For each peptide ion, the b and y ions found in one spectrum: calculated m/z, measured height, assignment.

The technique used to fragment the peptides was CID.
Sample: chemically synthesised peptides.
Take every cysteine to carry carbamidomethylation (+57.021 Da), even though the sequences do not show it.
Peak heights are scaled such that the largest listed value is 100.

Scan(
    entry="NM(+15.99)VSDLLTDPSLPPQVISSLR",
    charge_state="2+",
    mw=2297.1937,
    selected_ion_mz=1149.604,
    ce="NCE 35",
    mz_array=[361.154, 375.235, 448.186, 462.267, 555.338, 563.213, 575.351, 647.380, 674.420, 676.297, 755.417, 789.381, 802.478, 868.501, 890.429, 899.531, 969.531, 996.584, 1005.456, 1019.065, 1092.583, 1102.509, 1109.668, 1189.541, 1196.700, 1293.753, 1302.625, 1399.677, 1408.779, 1496.730, 1509.827, 1622.911, 1624.789, 1723.857, 1735.995, 1836.941, 1851.022, 1923.973, 1938.054],
    intensity_array=[1, 1, 1, 3, 1, 1, 2, 1, 2, 3, 1, 7, 1, 1, 5, 2, 2, 100, 19, 1, 2, 1, 8, 3, 1, 54, 35, 1, 11, 1, 11, 4, 2, 1, 1, 1, 1, 1, 1],
    ann=["b3", "y3", "b4", "y4", "y10^2", "b5", "y5", "y12^2", "y6", "b6", "y14^2", "b7", "y7", "y16^2", "b8", "y8", "y18^2", "y9", "b9", "y19^2", "y20^2", "b10", "y10", "b11", "y11", "y12", "b12", "b13", "y13", "b14", "y14", "y15", "b15", "b16", "y16", "b17", "y17", "b18", "y18"]
)

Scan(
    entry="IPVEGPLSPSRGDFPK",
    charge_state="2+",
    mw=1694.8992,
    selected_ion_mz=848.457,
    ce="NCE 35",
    mz_array=[244.166, 310.213, 391.234, 439.255, 452.238, 495.754, 496.277, 506.261, 552.296, 563.282, 567.319, 593.329, 595.830, 600.822, 629.333, 653.344, 693.854, 706.413, 719.383, 726.878, 743.388, 775.404, 791.915, 793.445, 806.416, 890.498, 903.468, 977.530, 990.500, 1103.584, 1133.631, 1190.653, 1200.637, 1257.659, 1305.680, 1386.701, 1452.748, 1485.770, 1549.801, 1582.822],
    intensity_array=[5, 3, 27, 12, 1, 1, 6, 1, 1, 5, 1, 5, 1, 6, 45, 9, 26, 6, 6, 11, 16, 20, 100, 9, 5, 1, 50, 1, 28, 3, 6, 2, 31, 49, 62, 16, 40, 9, 1, 1],
    ann=["y2", "b3", "y3", "b4", "y8^2", "y9^2", "b5", "y4", "y10^2", "y5", "b11^2", "b6", "b12^2", "y11^2", "y12^2", "b13^2", "y13^2", "b7", "y6", "b14^2", "y14^2", "b15^2", "y15^2", "b8", "y7", "b9", "y8", "b10", "y9", "y10", "b11", "b12", "y11", "y12", "b13", "y13", "b14", "y14", "b15", "y15"]
)

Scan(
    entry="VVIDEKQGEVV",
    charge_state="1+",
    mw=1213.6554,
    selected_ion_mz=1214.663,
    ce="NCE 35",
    mz_array=[427.255, 531.277, 556.298, 659.372, 684.393, 788.415, 812.451, 869.473, 903.442, 998.515, 1016.526, 1097.584, 1115.594],
    intensity_array=[1, 1, 9, 11, 11, 23, 29, 7, 8, 50, 10, 100, 2],
    ann=["b4", "y5", "b5", "y6", "b6", "y7", "b7", "b8", "y8", "b9", "y9", "b10", "y10"]
)

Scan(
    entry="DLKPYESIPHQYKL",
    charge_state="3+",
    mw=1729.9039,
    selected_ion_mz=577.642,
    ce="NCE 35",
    mz_array=[179.110, 212.134, 229.118, 260.197, 276.163, 309.168, 344.692, 357.213, 373.690, 393.219, 417.206, 423.260, 454.266, 473.748, 493.277, 522.274, 551.319, 617.329, 639.330, 687.856, 688.378, 736.364, 746.372, 751.904, 785.430, 800.412, 808.446, 833.404, 898.515, 946.488, 985.547, 1043.541, 1114.589, 1180.600, 1277.652, 1308.658, 1471.722],
    intensity_array=[1, 1, 2, 2, 1, 1, 2, 1, 1, 39, 2, 2, 1, 1, 5, 1, 7, 1, 2, 100, 100, 12, 7, 18, 48, 16, 1, 13, 3, 11, 2, 1, 2, 1, 1, 1, 1],
    ann=["b3^2", "y3^2", "b2", "y2", "y4^2", "b5^2", "y5^2", "b3", "b6^2", "y6^2", "b7^2", "y3", "b4", "b8^2", "y8^2", "b9^2", "y4", "b5", "y10^2", "y11^2", "y5", "b12^2", "b6", "y12^2", "y6", "b13^2", "y13^2", "b7", "y7", "b8", "y8", "b9", "y9", "b10", "y10", "b11", "b12"]
)

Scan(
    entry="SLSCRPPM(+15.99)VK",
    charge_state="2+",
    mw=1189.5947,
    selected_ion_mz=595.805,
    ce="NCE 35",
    mz_array=[201.123, 246.181, 288.155, 294.165, 351.174, 372.215, 393.217, 448.186, 452.231, 473.218, 490.269, 495.747, 552.289, 587.322, 604.287, 701.340, 743.423, 798.393, 903.454, 945.428, 990.486, 1044.496],
    intensity_array=[4, 3, 2, 1, 1, 4, 1, 1, 4, 3, 3, 33, 7, 100, 17, 2, 4, 1, 5, 7, 15, 11],
    ann=["b2", "y2", "b3", "y5^2", "b6^2", "y6^2", "y3", "b4", "y7^2", "b8^2", "y4", "y8^2", "y9^2", "y5", "b5", "b6", "y6", "b7", "y7", "b8", "y8", "b9"]
)